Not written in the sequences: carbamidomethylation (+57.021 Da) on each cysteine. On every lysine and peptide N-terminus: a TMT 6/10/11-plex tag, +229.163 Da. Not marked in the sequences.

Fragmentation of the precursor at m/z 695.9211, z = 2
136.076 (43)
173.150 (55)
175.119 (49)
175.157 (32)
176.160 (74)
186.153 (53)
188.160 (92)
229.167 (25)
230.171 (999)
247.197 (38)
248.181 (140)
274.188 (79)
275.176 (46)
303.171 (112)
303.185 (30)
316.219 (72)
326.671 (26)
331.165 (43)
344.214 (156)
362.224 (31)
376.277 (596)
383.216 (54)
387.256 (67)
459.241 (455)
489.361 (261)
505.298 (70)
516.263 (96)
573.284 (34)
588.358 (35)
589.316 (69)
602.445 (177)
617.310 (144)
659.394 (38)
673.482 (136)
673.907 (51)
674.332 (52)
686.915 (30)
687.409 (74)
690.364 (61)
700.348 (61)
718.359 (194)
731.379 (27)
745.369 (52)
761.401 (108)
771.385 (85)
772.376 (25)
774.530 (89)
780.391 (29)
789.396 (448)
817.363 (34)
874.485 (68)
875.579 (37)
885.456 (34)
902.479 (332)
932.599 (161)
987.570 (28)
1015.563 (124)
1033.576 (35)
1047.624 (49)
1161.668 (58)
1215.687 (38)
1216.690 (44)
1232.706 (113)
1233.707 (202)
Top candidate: NDGTTALLK
Est. probability: 0.99
Error: +3.1 ppm
Protein match: Ankyrin repeat domain 29 (Ankrd29, D3YVV3)
Protein positions: 209-217
Ions assigned:
- 230.17: cleaved tag
- 316.22: a(1)
- 344.21: b(1)
- 376.28: y(1)
- 459.24: b(2)
- 489.36: y(2)
- 516.26: b(3)
- 589.32: a(4)
- 602.45: y(3)
- 617.31: b(4)
- 673.48: y(4)
- 686.92: prec-H2O^2
- 687.41: prec-NH3^2
- 690.36: a(5)
- 700.35: b(5)-H2O
- 718.36: b(5)
- 761.40: a(6)
- 771.39: b(6)-H2O
- 772.38: b(6)-NH3
- 774.53: y(5)
- 789.40: b(6)
- 874.49: a(7)
- 875.58: y(6)
- 885.46: b(7)-NH3
- 902.48: b(7)
- 932.60: y(7)
- 987.57: a(8)
- 1015.56: b(8)
- 1047.62: y(8)

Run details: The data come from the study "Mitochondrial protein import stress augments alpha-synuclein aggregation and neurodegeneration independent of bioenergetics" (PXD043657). Species: Mus musculus. Sample details: material: spinal cord, Triton X-100 insoluble fraction; extract: 0.5% Triton X-100 insoluble fraction. Proteins were digested with trypsin. Which instrument? Orbitrap Fusion Lumos.